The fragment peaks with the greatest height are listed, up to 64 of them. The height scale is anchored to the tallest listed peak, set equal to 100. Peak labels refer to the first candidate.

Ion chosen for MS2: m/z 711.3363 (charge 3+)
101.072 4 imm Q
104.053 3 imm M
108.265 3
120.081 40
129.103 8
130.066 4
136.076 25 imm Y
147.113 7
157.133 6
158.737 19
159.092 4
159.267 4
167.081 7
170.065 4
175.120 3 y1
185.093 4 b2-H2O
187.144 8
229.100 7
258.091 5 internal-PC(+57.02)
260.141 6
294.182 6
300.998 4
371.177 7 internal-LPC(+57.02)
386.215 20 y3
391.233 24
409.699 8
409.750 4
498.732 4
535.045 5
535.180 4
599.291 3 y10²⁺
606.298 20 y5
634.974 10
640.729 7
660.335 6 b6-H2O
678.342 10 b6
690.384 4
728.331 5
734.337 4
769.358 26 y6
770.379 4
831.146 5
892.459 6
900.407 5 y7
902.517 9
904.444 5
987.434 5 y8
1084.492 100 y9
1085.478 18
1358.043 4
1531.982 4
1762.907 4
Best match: TTYQALPC(+57.02)LPSMYGYPNR
Probability correct: 99%
Chemical formula: C95H142N24O28S2
Theoretical neutral mass: 2130.9867 Da
Error: +0.2 ppm
Bonds covered: 9 of 17
Species: Homo sapiens
Neutral mass: 2130.987 Da

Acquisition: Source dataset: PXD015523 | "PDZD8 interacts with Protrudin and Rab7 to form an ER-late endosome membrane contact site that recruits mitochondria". Taxonomy: Homo sapiens. Sample details: strain: HCT116; material: cells; treatment: DSP crosslinking; extract: immunoprecipitation, on-bead tryptic digest. Digested with trypsin. Spectrometer: Q Exactive Plus. Peaks come from MaxQuant's processed lists, in which most multiply charged fragments are given as 1+.